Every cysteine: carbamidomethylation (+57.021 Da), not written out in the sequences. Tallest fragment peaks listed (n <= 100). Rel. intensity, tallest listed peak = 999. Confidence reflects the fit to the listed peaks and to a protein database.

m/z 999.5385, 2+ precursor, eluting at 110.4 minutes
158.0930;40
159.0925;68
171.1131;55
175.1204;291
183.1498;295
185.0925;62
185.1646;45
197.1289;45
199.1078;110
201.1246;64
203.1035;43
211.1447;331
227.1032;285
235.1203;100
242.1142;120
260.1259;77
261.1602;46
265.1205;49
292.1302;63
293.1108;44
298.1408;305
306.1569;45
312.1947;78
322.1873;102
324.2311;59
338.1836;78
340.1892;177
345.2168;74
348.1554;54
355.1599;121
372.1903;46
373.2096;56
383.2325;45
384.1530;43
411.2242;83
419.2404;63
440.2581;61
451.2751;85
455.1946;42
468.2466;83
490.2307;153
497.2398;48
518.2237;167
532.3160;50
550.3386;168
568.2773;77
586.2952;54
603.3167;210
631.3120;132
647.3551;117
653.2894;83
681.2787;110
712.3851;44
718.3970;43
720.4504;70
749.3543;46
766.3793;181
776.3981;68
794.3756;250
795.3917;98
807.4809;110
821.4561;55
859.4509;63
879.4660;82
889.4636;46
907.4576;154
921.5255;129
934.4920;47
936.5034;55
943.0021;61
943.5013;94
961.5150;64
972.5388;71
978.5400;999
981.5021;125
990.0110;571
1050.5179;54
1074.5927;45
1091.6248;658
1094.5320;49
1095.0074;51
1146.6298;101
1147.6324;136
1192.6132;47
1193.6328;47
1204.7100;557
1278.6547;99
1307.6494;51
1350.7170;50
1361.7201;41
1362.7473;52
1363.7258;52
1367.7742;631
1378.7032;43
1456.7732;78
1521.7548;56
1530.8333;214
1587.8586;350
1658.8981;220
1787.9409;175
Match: LPEAGYYLIGNSGLVLYR (prob. 0.99)
Modified residues: none
Formula: C94H144N22O26
Calculated monoisotopic mass: 1997.0622 Da
Precursor mass error: +0.1 ppm
Bonds covered: 15 of 17
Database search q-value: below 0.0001
Marked peaks: 175.12 = y1 +R | 338.18 = y2 +Y | 550.34 = y4 +VL | 720.45 = y6 +GL | 807.48 = y7 +S | 921.53 = y8 +N | 978.54 = y9 +G | 1091.62 = y10 +I | 1204.71 = y11 +L | 1367.77 = y12 +Y | 1530.83 = y13 +Y | 1587.86 = y14 +G | 1658.90 = y15 +A | 1787.94 = y16 +E | 943.00 = y17^2+ +P | 211.14 = b2 +LP | 340.19 = b3 +E | 411.22 = b4 +A | 468.25 = b5 +G | 631.31 = b6 +Y | 794.38 = b7 +Y | 907.46 = b8 +L | 1278.65 = b12 | 158.09 = y1-NH3 | 961.52 = y9-NH3 | 1074.59 = y10-NH3 | 934.49 = y17-NH3^2+ | 183.15 = a2 | 312.19 = a3 | 383.23 = a4 | 603.32 = a6 | 766.38 = a7 | 879.47 = a8 | 171.11 = int IG | 199.11 = int PE-CO | 227.10 = int PE | 292.13 = int AGY | 298.14 = int PEA | 355.16 = int PEAG | 372.19 = int IGNS | 455.19 = int AGYY | 497.24 = int GYYL | 518.22 = int PEAGY | 943.50 = y17^2+ iso1

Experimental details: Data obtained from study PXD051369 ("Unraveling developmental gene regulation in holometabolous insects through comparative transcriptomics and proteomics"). This one is from Bombyx mori. Sample conditions: material: whole animal; time: pupa, day 3 post-pupation; stage: pupa. The peptides result from digestion with trypsin. MS/MS on Orbitrap Exploris 480, fragmentation by HCD.